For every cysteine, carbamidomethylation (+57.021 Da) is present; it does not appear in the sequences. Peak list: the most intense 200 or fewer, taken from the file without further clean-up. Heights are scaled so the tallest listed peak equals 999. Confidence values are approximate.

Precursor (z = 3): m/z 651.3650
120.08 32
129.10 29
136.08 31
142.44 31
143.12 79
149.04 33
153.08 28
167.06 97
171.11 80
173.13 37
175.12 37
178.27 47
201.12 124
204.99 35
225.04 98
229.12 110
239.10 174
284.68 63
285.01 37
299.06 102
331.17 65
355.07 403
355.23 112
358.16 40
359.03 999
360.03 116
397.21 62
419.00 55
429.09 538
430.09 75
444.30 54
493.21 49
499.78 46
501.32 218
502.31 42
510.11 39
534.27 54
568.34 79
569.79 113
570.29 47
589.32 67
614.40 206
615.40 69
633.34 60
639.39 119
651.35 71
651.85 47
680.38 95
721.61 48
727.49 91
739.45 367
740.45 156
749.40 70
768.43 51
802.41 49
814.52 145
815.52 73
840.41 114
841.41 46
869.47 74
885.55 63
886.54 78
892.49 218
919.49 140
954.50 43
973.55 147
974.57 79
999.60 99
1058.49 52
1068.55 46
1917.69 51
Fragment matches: 175.12 y1, 444.30 y4, 501.32 y5, 614.40 y6, 727.49 y7, 814.52 y8, 885.55 y9, 999.60 y10, 680.38 b6, 840.41 b7, 534.27 b9++, 569.79 b10++, 570.29 b10++ M+1, 615.40 y6 M+1, 815.52 y8 M+1, 841.41 b7 M+1
Interpretation: RLSPPECLNASLLGGVLR - firm
Modifications: only the fixed ones
Chemical formula: C84H146N26O25S
Precursor mass error: +3.0 ppm
Intensity explained: 20%
Backbone bonds with an ion: 10 of 17
Neutral mass: 1951.073 Da
Stretches of unproven order: R1-E6, G15-L17

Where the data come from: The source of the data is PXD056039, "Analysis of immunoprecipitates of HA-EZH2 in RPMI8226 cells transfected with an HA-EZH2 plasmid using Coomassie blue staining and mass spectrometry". The sample analysed here came from Homo sapiens. The sample: strain: RPMI8226; material: myeloma cell line immunoprecipitate; genotype: transfected with HA-EZH2 plasmid; treatment: anti-HA immunoprecipitation (bait HA-EZH2); extract: anti-HA immunoprecipitate, SDS-PAGE gel band, trypsin digest. Digestion protease: trypsin. Instrument and fragmentation method: LTQ Orbitrap, HCD.